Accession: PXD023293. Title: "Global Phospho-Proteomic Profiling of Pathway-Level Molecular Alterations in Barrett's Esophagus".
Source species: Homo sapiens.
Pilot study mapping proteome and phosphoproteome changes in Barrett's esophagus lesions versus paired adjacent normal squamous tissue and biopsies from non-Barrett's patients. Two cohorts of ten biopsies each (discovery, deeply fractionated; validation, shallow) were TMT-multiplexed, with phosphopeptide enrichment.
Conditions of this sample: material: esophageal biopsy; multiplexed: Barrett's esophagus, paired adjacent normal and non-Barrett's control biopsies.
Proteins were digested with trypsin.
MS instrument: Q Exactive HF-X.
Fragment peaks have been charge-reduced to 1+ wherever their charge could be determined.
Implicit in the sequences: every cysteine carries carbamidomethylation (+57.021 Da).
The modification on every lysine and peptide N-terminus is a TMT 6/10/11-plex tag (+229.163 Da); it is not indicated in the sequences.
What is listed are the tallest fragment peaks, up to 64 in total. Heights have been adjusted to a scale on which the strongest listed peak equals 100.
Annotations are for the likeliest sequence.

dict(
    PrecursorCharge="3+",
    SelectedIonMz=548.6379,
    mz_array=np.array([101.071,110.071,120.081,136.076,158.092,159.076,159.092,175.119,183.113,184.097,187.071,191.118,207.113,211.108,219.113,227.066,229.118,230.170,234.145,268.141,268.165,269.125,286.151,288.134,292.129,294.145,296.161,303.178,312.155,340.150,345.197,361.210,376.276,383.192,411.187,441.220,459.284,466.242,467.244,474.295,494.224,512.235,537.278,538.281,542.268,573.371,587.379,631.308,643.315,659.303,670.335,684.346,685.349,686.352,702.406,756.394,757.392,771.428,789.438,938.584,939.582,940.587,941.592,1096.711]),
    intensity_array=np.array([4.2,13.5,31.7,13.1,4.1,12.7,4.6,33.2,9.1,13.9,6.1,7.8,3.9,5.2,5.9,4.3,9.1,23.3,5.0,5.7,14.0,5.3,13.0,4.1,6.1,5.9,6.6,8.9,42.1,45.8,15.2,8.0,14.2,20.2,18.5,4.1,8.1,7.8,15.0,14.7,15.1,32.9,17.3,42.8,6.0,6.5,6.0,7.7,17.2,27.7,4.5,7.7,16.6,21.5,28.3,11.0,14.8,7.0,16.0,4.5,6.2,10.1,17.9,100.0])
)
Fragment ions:
ion	m/z
y1 +R	175.12
y3 +HE	441.22
y4 +T	542.27
y5 +T	643.32
y6 +L	756.39
b1 +M	361.21
b2 +L	474.30
b3 +L	587.38
b4 +D	702.41
b5 +S	789.44
y1-NH3	158.09
y2-H2O	286.15
b5-H2O	771.43
Imm-H	110.07
cleaved tag	230.17
Rank 1: MLLDSVLTTHER [0.99]
PTMs: only the fixed ones
Theoretical neutral mass: 1642.8915 Da
Precursor error: +0.2 ppm
Intensity explained: 22%
Cleavages seen: 10 of 11
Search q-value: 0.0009
Taxon: Homo sapiens
Observed mass: 1642.892 Da
Stretches of unproven order: H10-E11